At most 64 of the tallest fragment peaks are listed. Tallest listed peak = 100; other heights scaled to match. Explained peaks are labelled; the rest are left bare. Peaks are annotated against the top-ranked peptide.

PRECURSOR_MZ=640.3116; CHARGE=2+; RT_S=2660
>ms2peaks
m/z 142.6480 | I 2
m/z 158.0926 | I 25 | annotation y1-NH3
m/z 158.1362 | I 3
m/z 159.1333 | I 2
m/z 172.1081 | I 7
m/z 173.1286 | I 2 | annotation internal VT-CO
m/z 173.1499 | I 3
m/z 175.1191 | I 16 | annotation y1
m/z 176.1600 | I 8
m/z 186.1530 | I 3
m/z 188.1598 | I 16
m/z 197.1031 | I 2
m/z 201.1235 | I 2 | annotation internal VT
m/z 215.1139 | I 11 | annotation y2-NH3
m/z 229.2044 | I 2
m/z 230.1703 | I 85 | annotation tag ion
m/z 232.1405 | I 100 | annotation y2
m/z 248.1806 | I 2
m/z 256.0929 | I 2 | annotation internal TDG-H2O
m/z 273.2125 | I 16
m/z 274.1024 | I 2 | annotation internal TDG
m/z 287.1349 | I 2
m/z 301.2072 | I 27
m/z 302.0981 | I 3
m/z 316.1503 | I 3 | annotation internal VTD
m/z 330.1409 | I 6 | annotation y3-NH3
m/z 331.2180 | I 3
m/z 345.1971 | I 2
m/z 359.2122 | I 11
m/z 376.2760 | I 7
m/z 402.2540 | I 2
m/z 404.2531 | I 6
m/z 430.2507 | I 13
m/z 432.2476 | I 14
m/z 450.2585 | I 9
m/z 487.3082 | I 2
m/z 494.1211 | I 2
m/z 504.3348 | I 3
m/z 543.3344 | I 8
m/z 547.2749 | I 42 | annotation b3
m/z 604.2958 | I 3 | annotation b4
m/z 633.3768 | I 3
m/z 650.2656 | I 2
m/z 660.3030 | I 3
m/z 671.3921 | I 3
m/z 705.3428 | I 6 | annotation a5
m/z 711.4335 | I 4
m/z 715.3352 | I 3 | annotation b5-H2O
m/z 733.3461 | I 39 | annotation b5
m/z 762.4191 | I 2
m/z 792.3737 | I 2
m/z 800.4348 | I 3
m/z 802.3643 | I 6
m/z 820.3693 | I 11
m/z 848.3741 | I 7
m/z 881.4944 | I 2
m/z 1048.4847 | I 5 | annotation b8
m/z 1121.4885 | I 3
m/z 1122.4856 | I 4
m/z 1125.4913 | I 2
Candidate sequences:
- (+229.16)-MEGGEVTDGR (confidence 45%)
- (+229.16)-MEGGEVTGDR (confidence 30%)
Two adjacent residues could be the other way round.
Observed mass: 1278.609 Da
Probable co-eluting peptide: (+229.16)-EALQEK(+229.16)EEQK(+229.16) (3+), giving 376.2760 -> y1 | 430.2507 -> b2 | 504.3348 -> y2 | 543.3344 -> b3 | 633.3768 -> y3 | 671.3921 -> b4 | 762.4191 -> y4 | 800.4348 -> b5

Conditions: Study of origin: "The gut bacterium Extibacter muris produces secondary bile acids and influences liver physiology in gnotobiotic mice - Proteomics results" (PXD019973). This one is from Mus musculus. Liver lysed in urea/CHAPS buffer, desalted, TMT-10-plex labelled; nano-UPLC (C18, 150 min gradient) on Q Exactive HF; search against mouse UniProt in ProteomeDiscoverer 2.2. Digestion of the proteins employed trypsin. Mass spectrometer used: Q Exactive HF.